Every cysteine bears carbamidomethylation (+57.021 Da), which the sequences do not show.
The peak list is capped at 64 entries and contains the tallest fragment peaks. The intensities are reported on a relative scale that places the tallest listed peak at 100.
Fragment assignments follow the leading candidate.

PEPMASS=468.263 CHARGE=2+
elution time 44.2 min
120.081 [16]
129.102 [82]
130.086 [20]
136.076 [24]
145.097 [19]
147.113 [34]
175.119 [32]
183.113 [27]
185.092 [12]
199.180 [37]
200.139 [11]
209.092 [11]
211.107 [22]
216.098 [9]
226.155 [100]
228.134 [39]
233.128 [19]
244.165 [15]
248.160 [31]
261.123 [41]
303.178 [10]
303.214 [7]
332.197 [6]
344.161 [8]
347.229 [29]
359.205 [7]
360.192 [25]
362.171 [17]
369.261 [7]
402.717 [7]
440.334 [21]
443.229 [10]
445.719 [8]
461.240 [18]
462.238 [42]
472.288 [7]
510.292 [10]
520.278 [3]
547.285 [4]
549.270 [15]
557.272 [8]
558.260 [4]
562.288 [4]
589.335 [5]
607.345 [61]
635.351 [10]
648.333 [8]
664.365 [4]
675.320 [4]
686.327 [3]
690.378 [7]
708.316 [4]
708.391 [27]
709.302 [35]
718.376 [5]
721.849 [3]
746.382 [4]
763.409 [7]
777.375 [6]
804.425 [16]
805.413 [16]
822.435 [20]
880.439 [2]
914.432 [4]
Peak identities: 129.102 [y1-H2O], 130.086 [y1-NH3], 136.076 [Imm-Y], 147.113 [y1], 200.139 [a2], 211.107 [b2-NH3], 228.134 [b2], 248.160 [y2], 344.161 [TPY-H2O internal], 347.229 [y3], 360.192 [PYV internal], 362.171 [TPY internal], 402.717 [y7-H2O 2+], 461.240 [TPYV internal], 510.292 [y4], 589.335 [y5-H2O], 607.345 [y5], 690.378 [y6-H2O], 708.391 [y6], 804.425 [y7-H2O], 805.413 [y7-NH3], 822.435 [y7]
Proposed peptide: INTPYVTK
How sure: firm
Other contenders: none found
PTMs: none | Monoisotopic mass: 934.5124 Da | Matched intensity: 47% | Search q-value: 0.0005 | Precursor neutral mass: 934.511 Da

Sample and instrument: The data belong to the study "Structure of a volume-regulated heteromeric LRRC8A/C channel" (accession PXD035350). The study's record names Homo sapiens and Mus musculus. The digest was prepared with trypsin. The spectra were recorded on Orbitrap Exploris 480.